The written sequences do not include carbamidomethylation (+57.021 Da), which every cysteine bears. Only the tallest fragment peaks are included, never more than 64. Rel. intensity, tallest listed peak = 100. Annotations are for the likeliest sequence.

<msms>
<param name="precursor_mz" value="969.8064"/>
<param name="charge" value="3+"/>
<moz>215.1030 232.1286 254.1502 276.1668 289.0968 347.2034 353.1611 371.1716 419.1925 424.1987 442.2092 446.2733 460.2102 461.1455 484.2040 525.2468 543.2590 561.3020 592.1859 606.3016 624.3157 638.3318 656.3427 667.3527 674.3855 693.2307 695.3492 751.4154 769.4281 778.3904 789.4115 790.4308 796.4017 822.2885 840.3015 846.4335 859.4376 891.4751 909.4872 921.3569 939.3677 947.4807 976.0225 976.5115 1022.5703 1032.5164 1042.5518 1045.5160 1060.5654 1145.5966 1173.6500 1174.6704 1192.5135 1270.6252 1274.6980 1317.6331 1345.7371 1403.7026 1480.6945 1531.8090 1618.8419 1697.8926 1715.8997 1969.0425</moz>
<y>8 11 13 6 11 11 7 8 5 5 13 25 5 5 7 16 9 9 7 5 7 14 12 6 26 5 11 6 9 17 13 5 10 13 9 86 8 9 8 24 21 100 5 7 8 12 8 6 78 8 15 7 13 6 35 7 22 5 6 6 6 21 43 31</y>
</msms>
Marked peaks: 276.1668 (y(2) +TR); 347.2034 (y(3) +A); 446.2733 (y(4) +V); 561.3020 (y(5) +D); 674.3855 (y(6) +L); 789.4115 (y(7) +D); 846.4335 (y(8) +G); 947.4807 (y(9) +T); 1060.5654 (y(10) +L); 1173.6500 (y(11) +L); 1274.6980 (y(12) +T); 1345.7371 (y(13) +A); 1531.8090 (y(14) +W); 1618.8419 (y(15) +S); 1715.8997 (y(16) +P); 1969.0425 (y(19) +PGV); 461.1455 (b(4)); 592.1859 (b(5) +M); 693.2307 (b(6) +T); 840.3015 (b(7) +F); 939.3677 (b(8) +V); 1192.5135 (b(11) +PGV); 1042.5518 (y(10)-H2O); 1697.8926 (y(16)-H2O); 976.0225 (y(19)-H2O²⁺); 976.5115 (y(19)-NH3²⁺); 822.2885 (b(7)-H2O); 921.3569 (b(8)-H2O); 215.1030 (internal DV); 254.1502 (internal VPG); 289.0968 (internal CQ); 353.1611 (internal PSW-H2O); 371.1716 (internal PSW); 442.2092 (internal PSWA); 543.2590 (internal PSWAT); 624.3157 (internal PGVPSW); 656.3427 (internal PSWATL)
Peptide: GDCQMTFVPGVPSWATLLTGDLDVATR [confident, 99%]
Modifications: only the fixed ones | Formula: C127H199N33O41S2 | Monoisotopic mass: 2906.3943 Da | Precursor error: +1.1 ppm | Intensity explained: 77% | Bond coverage: 20 of 26 | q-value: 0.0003 | Source protein: 27 kDa antigen Cfp30B (SRIMR7_36310, A0ABY3ZE21) | Species: Streptomyces rimosus

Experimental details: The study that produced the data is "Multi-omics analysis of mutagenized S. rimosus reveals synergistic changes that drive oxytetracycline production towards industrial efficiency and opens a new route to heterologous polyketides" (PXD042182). organism=Streptomyces rimosus subsp. rimosus. Recorded for this sample: material: cells. enzyme=trypsin. These spectra were measured on Q Exactive HF. These are deconvoluted peaks, so an ion of higher charge, the precursor included, can appear at its 1+ m/z.